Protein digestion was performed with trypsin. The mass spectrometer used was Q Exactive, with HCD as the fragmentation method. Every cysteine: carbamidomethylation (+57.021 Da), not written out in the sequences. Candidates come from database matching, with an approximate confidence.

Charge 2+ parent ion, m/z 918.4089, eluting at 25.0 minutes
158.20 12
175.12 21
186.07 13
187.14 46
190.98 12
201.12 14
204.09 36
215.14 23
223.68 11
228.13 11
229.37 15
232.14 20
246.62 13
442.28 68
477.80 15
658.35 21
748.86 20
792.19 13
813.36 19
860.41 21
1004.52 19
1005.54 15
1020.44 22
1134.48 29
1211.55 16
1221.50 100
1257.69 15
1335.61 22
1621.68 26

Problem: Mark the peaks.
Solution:
ion	m/z
y1 +R	175.12
y2 +G	232.14
y4 +PI	442.28
y6 +SE	658.35
y8 +SD	860.41
y9 +C	1020.44
y10 +N	1134.48
y11 +S	1221.50
y15	1621.68
b2 +TL	215.14
a2	187.14
int LS	201.12

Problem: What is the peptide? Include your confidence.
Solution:
#1 TLGDDLSNCSDSEPIGR, probability 99%

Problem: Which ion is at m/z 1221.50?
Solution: m/z 1221.50 is due to y11, that is, the last 11 residues (SNCSDSEPIGR), charge 1+.

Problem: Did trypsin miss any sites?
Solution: There are none.